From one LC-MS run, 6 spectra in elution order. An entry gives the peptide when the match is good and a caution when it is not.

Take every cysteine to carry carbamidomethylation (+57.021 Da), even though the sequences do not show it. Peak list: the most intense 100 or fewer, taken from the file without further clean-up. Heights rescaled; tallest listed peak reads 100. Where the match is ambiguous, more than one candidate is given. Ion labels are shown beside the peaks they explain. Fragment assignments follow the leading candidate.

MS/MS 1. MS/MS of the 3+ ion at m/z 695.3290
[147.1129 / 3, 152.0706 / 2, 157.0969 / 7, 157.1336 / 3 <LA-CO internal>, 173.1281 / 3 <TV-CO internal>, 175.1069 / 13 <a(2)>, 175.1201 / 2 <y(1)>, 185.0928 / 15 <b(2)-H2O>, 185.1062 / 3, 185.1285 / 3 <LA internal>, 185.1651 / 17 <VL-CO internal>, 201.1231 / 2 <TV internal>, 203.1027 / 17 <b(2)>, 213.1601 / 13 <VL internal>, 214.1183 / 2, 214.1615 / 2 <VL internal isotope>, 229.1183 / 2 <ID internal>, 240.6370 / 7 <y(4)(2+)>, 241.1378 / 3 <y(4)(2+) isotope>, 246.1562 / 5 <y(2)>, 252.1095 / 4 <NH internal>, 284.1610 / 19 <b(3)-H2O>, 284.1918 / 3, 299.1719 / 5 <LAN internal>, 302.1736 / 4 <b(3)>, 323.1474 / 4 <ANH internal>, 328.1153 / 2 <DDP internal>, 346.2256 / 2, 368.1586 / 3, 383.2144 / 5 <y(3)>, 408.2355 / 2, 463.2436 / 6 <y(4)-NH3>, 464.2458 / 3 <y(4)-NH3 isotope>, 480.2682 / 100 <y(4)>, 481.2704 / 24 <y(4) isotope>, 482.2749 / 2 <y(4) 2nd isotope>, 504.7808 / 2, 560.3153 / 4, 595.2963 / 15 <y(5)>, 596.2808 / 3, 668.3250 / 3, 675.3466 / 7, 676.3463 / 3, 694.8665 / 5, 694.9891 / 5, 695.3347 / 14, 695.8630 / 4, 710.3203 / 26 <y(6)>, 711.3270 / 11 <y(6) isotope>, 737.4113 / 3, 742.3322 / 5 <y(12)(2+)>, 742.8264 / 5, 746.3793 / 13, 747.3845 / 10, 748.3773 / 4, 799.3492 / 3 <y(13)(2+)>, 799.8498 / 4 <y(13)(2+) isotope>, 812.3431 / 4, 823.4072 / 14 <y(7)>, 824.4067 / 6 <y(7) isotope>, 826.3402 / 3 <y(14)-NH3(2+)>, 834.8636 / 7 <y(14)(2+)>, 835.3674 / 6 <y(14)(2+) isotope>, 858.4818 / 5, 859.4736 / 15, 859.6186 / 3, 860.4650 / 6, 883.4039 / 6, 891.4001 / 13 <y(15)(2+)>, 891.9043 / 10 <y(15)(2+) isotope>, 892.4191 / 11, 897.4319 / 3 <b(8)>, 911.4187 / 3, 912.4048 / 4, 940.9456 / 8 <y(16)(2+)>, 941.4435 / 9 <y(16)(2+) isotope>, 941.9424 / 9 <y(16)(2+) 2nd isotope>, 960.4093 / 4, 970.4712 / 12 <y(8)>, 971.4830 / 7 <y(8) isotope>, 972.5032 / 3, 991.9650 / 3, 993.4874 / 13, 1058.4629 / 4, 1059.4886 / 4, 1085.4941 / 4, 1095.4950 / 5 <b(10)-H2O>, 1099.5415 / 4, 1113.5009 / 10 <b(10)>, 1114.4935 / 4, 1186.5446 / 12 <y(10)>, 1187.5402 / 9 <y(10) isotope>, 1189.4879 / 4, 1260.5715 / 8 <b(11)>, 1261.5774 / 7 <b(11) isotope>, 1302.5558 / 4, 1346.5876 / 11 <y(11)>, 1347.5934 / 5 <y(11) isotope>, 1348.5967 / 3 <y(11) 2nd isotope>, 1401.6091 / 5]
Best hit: TTVLANHCSEFIDDPHAR via the M+1 peak
Estimated probability: 99%
Not ruled out: none
Matched intensity: 70%; Bond coverage: 15 of 17

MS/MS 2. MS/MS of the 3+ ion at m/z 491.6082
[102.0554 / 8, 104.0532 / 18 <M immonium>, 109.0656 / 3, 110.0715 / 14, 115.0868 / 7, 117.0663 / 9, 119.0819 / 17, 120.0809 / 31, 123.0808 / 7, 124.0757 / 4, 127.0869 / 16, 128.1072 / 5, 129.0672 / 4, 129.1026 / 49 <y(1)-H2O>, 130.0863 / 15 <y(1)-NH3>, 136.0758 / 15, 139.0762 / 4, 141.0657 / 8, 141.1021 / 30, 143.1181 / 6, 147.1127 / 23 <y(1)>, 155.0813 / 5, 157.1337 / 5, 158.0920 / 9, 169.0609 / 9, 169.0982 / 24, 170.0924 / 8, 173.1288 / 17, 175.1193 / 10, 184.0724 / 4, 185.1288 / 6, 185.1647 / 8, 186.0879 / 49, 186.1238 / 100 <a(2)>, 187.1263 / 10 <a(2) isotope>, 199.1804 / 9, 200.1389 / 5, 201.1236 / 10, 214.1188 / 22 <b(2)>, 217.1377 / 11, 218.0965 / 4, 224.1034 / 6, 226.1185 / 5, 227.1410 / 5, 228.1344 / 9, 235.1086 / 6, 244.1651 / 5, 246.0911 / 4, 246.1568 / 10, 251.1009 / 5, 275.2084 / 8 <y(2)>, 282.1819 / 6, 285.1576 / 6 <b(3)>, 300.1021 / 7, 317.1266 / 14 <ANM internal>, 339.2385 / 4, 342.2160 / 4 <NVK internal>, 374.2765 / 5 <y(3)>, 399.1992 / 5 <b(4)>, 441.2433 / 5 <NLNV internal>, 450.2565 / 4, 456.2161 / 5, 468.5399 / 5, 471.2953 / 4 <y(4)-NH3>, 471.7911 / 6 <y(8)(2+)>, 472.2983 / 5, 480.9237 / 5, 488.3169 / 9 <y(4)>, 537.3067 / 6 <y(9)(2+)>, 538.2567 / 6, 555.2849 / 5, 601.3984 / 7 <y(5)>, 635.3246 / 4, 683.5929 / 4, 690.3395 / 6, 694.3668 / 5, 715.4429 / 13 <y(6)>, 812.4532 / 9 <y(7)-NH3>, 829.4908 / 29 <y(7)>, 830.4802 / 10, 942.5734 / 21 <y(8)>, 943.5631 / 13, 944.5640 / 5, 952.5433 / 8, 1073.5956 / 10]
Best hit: NVANMLNNLNVKK via the M+1 peak
Estimated probability: 99%
Not ruled out: none
Matched intensity: 42%; Bond coverage: 11 of 12

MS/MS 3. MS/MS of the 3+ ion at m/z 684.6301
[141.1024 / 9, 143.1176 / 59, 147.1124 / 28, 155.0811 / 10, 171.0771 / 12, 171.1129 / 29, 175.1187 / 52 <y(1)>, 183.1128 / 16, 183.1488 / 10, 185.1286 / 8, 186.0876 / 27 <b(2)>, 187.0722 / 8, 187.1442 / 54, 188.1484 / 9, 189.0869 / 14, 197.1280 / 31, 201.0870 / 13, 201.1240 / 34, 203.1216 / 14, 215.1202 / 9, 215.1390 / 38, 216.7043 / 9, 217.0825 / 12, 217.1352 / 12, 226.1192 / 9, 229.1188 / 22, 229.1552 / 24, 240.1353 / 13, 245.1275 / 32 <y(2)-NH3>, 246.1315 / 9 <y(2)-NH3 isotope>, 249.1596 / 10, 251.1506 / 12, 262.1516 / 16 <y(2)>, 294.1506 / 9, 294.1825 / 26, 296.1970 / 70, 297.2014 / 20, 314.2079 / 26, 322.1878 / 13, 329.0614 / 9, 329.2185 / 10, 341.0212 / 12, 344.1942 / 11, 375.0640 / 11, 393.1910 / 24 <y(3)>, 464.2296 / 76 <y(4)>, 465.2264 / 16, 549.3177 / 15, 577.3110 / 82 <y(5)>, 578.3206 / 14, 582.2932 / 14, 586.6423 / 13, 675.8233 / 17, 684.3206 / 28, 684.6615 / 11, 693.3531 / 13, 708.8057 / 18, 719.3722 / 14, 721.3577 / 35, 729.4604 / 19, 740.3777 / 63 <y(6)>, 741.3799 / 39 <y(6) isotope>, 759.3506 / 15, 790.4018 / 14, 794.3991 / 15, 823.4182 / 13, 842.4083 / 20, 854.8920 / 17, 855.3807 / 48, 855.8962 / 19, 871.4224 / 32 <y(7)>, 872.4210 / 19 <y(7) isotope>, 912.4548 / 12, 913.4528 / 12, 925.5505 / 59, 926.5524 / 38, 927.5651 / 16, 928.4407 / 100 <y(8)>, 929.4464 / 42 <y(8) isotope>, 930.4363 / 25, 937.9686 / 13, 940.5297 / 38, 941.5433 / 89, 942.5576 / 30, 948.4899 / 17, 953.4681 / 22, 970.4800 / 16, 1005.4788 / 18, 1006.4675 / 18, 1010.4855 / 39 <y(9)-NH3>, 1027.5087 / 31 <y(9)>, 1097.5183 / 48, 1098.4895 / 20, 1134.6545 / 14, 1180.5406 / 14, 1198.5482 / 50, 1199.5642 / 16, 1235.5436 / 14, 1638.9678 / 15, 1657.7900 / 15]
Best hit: ANFEGECSEVGMYLAMSR via the M+1 peak
Estimated probability: 98%
Not ruled out: none
Matched intensity: 28%; Bond coverage: 10 of 17

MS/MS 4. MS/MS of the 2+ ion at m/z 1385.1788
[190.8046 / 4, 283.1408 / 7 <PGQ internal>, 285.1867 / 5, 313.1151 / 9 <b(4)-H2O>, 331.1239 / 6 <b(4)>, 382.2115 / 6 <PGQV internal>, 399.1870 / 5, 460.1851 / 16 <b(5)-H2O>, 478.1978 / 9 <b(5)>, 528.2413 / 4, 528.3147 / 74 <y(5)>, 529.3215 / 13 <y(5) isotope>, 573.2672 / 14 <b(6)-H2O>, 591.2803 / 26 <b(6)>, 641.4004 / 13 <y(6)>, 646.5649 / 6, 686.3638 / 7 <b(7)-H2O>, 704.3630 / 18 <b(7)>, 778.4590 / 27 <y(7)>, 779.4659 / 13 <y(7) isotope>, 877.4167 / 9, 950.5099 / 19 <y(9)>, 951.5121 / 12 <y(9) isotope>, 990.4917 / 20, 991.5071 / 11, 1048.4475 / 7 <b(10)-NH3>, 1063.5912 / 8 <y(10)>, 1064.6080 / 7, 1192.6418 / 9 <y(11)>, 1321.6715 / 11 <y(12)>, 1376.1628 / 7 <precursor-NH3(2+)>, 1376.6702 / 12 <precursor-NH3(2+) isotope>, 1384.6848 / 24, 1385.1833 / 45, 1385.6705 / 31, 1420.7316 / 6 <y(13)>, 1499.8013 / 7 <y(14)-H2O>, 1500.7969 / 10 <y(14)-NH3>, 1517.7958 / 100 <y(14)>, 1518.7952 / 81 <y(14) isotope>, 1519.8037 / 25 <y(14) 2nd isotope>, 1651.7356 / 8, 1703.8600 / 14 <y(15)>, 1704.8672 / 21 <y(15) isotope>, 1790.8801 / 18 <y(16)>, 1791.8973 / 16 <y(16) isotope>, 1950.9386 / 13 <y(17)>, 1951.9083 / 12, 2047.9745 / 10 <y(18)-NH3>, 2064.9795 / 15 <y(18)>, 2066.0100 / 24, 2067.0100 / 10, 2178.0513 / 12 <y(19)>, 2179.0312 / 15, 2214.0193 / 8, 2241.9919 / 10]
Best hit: DGGTFLLNCSWPVEEIGDHLPGQVK via the M+1 peak
Estimated probability: 99%
Not ruled out: none
Matched intensity: 73%; Bond coverage: 16 of 24

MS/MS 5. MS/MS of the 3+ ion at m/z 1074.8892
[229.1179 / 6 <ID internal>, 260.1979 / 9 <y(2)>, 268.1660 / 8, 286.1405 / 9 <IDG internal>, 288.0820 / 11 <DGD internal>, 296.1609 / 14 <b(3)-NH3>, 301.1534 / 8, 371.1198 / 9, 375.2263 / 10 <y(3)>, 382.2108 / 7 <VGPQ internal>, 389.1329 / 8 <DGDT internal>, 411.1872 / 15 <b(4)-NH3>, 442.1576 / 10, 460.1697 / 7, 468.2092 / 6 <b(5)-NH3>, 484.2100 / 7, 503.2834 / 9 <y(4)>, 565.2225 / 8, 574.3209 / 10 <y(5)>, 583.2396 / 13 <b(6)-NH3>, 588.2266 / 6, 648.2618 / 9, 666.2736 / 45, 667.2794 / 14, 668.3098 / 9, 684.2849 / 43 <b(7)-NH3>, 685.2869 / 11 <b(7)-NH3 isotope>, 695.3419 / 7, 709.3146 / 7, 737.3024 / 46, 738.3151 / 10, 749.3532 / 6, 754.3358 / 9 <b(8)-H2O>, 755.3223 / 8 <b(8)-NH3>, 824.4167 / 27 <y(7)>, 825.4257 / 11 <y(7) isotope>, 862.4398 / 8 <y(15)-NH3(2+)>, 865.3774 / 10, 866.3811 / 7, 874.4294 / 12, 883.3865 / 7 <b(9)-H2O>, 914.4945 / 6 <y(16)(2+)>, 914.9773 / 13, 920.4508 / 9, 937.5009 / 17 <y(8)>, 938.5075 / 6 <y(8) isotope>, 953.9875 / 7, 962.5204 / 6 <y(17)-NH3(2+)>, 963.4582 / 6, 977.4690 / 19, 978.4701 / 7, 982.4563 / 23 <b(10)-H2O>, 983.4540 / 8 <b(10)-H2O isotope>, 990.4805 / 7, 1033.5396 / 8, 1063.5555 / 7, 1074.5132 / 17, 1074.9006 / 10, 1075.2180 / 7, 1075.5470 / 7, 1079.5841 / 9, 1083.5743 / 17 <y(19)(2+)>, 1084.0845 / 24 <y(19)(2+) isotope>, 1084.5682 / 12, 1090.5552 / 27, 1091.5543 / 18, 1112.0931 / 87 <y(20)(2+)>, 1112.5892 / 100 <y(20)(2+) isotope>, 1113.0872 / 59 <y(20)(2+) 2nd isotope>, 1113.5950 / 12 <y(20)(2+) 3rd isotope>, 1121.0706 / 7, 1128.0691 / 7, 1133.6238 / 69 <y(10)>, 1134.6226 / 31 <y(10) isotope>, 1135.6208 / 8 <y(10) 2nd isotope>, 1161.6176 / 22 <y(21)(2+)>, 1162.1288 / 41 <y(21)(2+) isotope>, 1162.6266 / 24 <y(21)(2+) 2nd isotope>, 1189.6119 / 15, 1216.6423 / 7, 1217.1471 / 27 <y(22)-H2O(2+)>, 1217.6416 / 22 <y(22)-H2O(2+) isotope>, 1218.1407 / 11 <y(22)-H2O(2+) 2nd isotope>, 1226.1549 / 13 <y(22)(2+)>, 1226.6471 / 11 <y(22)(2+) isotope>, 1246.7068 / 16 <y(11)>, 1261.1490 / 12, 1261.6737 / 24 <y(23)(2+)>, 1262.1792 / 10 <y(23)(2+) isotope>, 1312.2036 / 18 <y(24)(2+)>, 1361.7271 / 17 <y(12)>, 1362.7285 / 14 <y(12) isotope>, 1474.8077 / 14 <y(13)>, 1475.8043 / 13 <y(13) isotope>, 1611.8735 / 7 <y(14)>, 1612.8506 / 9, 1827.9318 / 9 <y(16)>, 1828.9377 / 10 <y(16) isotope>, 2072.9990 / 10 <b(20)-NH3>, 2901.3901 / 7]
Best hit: QAIDGDTAQ[+0.9840]VGPQISEHLDIPVISYAQDIK
Estimated probability: 50%
Not ruled out: QAIDGDTAQVGPQISEHLDIPVISYAQDIK via the M+1 peak (confidence 40%)

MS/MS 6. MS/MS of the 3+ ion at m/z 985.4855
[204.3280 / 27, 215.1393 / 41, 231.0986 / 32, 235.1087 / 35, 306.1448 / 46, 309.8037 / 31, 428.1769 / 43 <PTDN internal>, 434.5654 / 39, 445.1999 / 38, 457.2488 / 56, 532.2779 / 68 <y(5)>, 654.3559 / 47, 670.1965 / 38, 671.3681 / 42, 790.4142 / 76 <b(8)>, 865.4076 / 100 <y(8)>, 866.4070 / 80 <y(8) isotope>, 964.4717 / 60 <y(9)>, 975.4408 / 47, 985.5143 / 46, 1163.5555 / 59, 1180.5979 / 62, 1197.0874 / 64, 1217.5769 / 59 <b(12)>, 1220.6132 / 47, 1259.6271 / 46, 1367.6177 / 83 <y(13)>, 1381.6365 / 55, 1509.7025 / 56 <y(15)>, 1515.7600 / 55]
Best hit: GKADAIYAPTDNLIAAGMNTVSM[+15.9949]VANEAK via the M+2 peak
Estimated probability: 65%
Not ruled out: GKADAIYAPTDN[+0.9840]LIAAGMNTVSM[+15.9949]VANEAK via the M+1 peak (confidence 25%)

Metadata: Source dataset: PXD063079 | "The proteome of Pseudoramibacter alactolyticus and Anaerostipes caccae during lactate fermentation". The study covers Anaerostipes caccae and Pseudoramibacter alactolyticus. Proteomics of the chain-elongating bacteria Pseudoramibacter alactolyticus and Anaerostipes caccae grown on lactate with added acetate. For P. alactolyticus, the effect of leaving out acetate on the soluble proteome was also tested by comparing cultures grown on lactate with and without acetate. Sample details: material: cells; time: mid-exponential phase. The protease here was trypsin. The fragmentation method was HCD, and the measurements were made on Q Exactive.